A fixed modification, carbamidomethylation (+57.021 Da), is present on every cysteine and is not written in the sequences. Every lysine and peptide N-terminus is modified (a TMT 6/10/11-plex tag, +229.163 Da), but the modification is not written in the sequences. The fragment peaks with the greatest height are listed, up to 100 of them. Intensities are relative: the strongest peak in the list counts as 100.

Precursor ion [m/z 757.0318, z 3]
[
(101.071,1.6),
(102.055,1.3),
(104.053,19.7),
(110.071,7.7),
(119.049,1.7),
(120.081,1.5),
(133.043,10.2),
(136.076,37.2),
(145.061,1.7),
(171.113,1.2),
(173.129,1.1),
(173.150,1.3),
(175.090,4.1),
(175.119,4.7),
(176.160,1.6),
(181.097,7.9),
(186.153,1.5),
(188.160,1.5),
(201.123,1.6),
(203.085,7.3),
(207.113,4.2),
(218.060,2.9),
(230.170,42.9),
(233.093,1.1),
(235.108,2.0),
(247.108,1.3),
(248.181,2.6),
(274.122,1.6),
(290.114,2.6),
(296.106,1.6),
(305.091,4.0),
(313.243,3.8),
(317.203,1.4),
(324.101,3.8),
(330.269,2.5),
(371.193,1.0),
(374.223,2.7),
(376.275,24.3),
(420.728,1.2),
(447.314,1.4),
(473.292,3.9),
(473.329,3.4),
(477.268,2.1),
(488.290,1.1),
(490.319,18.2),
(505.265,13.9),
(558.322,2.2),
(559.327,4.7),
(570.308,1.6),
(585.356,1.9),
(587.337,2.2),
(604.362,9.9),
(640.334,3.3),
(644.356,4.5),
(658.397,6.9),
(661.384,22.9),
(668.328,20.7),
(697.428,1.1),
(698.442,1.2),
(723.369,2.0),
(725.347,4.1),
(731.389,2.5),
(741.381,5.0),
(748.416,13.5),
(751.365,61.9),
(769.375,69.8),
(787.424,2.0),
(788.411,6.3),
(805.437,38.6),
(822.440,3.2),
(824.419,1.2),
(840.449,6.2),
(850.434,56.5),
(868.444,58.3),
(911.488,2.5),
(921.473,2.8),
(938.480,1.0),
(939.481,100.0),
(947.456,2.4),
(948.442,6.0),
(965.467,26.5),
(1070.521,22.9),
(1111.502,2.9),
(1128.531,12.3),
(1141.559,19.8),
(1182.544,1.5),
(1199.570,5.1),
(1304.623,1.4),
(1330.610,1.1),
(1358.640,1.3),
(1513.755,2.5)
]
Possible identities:
1. SGMYTVAMAYCGSGNNK (0.99)
PTMs: only the fixed ones; Elemental formula: C90[13C]8H155N23[15N]2O30S3; Matched intensity: 83%; Protein: 26S proteasome non-ATPase regulatory subunit 1 (PSMD1, Q99460); Location: 581-597; Organism: Homo sapiens; Stretches of unproven order: none
Peak assignments:
- 939.481: b7
- 769.375: b5
- 868.444: b6
- 850.434: b6-H2O
- 230.170: intact tag
- 805.437: y6
- 136.076: immonium Y
- 965.467: y7
- 376.275: y1
- 661.384: y4
- 1070.521: b8
- 668.328: b4
- 1141.559: b9
- 104.053: immonium M
- 490.319: y2
- 505.265: b3
- 748.416: y5
- 1128.531: y8
- 133.043: immonium C(cam)
- 604.362: y3
- 203.085: internal-AM
- 788.411: y6-NH3
- 840.449: a6
- 948.442: y15²⁺
- 1199.570: y9
- 741.381: a5
- 644.356: y4-NH3
- 207.113: internal-AY-CO
- 175.090: internal-AM-CO
- 305.091: internal-CGS
- 473.292: y2-NH3
- 324.101: internal-YC
- 640.334: a4
- 218.060: internal-CG
- 1111.502: y8-NH3
- 921.473: b7-H2O
- 374.223: b2
- 911.488: a7
- 731.389: y5-NH3
- 947.456: y7-H2O
- 587.337: y3-NH3
- 477.268: a3
- 235.108: internal-AY
- 787.424: y6-H2O
- 145.061: internal-GS
- 296.106: internal-YC-CO
- 274.122: internal-AMA
- 201.123: internal-TV
- 1182.544: y9-NH3
- 317.203: b1
- 1304.623: b10
- 171.113: internal-VA
- 1330.610: y10
- 173.129: internal-TV-CO

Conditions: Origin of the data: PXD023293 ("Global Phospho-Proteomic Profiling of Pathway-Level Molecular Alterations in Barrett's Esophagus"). The sample was prepared from Homo sapiens. Experimental condition: material: esophageal biopsy; multiplexed: Barrett's esophagus, paired adjacent normal and non-Barrett's control biopsies. The peptides result from digestion with trypsin. The data come from Q Exactive HF-X. These are deconvoluted peaks, so an ion of higher charge, the precursor included, can appear at its 1+ m/z.